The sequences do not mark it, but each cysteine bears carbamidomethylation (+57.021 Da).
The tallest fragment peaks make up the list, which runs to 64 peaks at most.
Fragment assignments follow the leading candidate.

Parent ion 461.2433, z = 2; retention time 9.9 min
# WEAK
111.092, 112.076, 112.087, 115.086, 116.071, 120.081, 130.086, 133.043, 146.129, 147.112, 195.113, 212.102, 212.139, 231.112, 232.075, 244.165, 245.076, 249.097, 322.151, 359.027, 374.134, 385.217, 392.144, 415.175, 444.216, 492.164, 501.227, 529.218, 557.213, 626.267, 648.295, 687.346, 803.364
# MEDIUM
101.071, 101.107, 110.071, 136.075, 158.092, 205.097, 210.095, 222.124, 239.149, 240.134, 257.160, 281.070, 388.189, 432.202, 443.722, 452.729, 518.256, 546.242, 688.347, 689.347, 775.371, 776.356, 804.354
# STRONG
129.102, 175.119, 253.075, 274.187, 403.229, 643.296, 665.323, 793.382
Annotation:
175.119	y1
274.187	y2
403.229	y3
518.256	y4
665.323	y5
793.382	y6
257.160	b2
648.295	b5
158.092	y1-17
385.217	y3-18
501.227	y4-17
775.371	y6-18
776.356	y6-17
388.189	y6-18^2
239.149	b2-18
240.134	b2-17
101.107	a1
452.729	precursor-17^2
245.076	internal DE
374.134	internal FDE-18
392.144	internal FDE
101.071	Imm-Q
112.087	Imm-R-17
120.081	Imm-F
First choice: KQFDEVR - confident, 99%
Modifications: none
Molecular formula: C40H64N12O13
Explained intensity: 56%
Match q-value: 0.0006
Protein: Reticulocalbin-3 (LOC116296008, A0A6P8HWS6)
Neutral mass: 920.472 Da
Order not shown by the fragments: none

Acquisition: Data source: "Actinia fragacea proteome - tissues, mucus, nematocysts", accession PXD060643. organism=Actinia fragacea. Conditions of this sample: extract: SDT buffer protein extract, trypsin digest. The proteins were cleaved with trypsin. Spectra from Q Exactive HF.